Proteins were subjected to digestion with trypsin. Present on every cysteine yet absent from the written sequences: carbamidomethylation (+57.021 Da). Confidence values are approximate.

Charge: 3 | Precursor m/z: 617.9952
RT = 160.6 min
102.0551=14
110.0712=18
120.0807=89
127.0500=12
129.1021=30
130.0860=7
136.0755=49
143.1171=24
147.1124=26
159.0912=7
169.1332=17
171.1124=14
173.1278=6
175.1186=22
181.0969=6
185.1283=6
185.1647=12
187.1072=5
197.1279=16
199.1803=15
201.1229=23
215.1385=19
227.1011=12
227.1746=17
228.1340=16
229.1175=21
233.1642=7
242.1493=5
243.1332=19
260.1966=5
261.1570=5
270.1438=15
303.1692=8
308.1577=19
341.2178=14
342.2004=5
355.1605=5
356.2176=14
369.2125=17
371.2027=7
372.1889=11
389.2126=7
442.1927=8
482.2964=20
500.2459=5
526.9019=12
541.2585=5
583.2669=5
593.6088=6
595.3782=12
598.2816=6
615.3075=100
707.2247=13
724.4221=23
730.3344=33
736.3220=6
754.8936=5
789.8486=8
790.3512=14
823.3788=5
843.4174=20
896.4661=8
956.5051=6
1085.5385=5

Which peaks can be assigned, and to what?
102.0551 -> immonium E, 129.1021 -> y1-H2O, 130.0860 -> y1-NH3, 147.1124 -> y1, 261.1570 -> y2, 270.1438 -> internal PTA, 308.1577 -> y5²⁺, 342.2004 -> internal ILD, 355.1605 -> internal PEQ, 356.2176 -> internal LLE, 369.2125 -> internal PTAV, 371.2027 -> y3-H2O, 372.1889 -> y3-NH3, 389.2126 -> y3, 442.1927 -> b5, 482.2964 -> internal PTAVL, 500.2459 -> y4-H2O, 541.2585 -> b6, 595.3782 -> internal PTAVLL, 598.2816 -> y5-NH3, 615.3075 -> y5, 730.3344 -> y6, 843.4174 -> y7, 896.4661 -> b9, 956.5051 -> y8, 1085.5385 -> y9

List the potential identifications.
GDPTAVLLEILDPEQNK (prob. 0.99)